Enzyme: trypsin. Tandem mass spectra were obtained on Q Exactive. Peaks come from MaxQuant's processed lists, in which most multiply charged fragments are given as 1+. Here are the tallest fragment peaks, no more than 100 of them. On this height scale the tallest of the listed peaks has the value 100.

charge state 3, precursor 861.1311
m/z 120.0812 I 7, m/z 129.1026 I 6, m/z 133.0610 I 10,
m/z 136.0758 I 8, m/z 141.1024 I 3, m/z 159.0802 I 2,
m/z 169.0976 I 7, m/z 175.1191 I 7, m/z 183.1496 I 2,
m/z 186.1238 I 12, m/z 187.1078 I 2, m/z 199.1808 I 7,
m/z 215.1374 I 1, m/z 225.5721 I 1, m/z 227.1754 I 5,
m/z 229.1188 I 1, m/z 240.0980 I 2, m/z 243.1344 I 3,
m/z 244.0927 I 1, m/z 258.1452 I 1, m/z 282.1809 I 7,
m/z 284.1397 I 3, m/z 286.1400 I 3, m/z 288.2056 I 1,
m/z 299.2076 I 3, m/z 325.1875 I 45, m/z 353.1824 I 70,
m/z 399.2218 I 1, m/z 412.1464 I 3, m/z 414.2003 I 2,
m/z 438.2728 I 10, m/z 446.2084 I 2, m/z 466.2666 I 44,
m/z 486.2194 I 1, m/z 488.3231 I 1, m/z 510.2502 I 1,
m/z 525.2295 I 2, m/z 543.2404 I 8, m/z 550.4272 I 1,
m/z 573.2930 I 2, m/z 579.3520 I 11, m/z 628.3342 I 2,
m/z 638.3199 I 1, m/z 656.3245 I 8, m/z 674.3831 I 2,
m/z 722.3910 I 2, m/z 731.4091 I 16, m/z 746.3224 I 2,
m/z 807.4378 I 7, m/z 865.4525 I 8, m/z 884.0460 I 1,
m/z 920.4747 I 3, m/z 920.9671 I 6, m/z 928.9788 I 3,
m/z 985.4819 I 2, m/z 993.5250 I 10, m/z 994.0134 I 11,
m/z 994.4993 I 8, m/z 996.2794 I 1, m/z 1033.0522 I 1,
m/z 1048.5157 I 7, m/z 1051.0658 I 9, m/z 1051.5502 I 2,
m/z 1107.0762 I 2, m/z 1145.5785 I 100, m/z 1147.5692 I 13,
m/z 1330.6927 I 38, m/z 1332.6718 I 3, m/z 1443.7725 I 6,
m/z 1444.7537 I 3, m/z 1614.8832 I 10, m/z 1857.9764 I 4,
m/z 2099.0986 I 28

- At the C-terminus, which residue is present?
  R, that is, arginine.

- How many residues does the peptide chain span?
  A total of 23 residues.

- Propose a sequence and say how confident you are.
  {"QGALLLEQDGIIK[Carbamidomethyl]PWMGGEISLR": 0.90}

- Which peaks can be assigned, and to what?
  175.1191 [y1] | 288.2056 [y2] | 488.3231 [y4] | 674.3831 [y6] | 731.4091 [y7] | 1048.5157 [y9] | 1145.5785 [y10] | 573.2930 [y10^2] | 1330.6927 [y11] | 1443.7725 [y12] | 722.3910 [y12^2] | 807.4378 [y14^2] | 928.9788 [y16^2] | 993.5250 [y17^2] | 2099.0986 [y18] | 920.4747 [y16-17^2] | 240.0980 [b3-17] | 353.1824 [b4-17] | 466.2666 [b5-17] | 579.3520 [b6-17] | 199.1808 [LL-28 internal] | 215.1374 [LE-28 internal] | 227.1754 [LL internal] | 243.1344 [LE internal] | 244.0927 [QD internal] | 284.1397 [PW internal] | 286.1400 [DGI internal] | 299.2076 [IK[Carbamidomethyl] internal] | 399.2218 [DGII internal] | 414.2003 [QDGI internal] | 486.2194 [LEQD internal]

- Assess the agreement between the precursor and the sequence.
  Using the theoretical m/z of 861.1317, one obtains an error of -0.7 ppm.

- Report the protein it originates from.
  Bifunctional ligase/repressor BirA (birA, P06709, Escherichia coli), residues 295 to 317.